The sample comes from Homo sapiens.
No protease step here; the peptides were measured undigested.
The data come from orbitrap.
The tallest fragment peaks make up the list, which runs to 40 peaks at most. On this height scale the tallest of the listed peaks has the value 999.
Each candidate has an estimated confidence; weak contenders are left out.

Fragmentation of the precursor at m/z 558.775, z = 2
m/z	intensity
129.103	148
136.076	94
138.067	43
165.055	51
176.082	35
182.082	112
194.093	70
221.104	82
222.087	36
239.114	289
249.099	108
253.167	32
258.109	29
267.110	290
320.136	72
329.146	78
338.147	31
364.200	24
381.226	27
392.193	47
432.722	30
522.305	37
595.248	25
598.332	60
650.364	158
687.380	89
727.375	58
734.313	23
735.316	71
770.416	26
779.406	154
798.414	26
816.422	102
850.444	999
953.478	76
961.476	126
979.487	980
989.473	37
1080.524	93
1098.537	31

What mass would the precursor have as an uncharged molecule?
Computed: 1115.535 Da. Method: (m/z − 1.00728) × 2.

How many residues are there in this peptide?
Residue count: 9.

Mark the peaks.
182.082 y1 +Y, 522.305 y4 +LRA, 650.364 y5 +Q, 779.406 y6 +E, 850.444 y7 +A, 979.487 y8 +E, 267.110 b2 +HE, 338.147 b3 +A, 595.248 b5 +EQ, 432.722 b7^2 +LR, 392.193 y3-17, 961.476 y8-18, 249.099 b2-18, 320.136 b3-18, 239.114 a2, 258.109 internal EQ, 329.146 internal AEQ, 136.076 imm Y

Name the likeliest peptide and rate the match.
HEAEQLRAY (0.99)

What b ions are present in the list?
b2, b3, b5 and b7.

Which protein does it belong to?
HLA class I histocompatibility antigen, A alpha chain (HLA-A, P04439), residues 175 to 183.